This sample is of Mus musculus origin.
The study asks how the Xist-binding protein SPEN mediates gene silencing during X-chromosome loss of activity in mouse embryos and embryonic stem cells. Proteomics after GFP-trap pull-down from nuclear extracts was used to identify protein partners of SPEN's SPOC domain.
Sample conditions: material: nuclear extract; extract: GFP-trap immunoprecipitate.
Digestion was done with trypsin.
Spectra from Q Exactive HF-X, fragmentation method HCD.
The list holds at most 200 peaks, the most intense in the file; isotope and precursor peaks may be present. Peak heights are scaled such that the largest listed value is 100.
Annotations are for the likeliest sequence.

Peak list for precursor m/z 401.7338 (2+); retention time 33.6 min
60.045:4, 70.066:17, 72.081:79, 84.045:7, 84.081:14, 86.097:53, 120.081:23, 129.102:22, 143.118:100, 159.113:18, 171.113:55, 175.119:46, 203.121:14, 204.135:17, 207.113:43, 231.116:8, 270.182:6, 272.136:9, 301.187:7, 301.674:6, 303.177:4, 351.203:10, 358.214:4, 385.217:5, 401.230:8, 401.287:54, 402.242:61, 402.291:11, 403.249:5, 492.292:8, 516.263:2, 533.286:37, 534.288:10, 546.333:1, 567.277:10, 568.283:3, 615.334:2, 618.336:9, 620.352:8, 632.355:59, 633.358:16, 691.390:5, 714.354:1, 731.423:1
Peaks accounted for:
143.12	a(2)
72.08	imm(V)
632.36	y(5)
171.11	b(2)
86.10	imm(L/I)
175.12	y(1)
533.29	y(4)
633.36	y(5) isotope
203.12	VM-CO internal
534.29	y(4) isotope
272.14	y(2)-NH3
231.12	VM internal
270.18	b(3)
385.22	y(3)-NH3
615.33	y(5)-NH3
516.26	y(4)-NH3
731.42	y(6)
Peptide call: AVVMLNR, 75%; or anything else, 25%
Measured neutral mass: 801.453 Da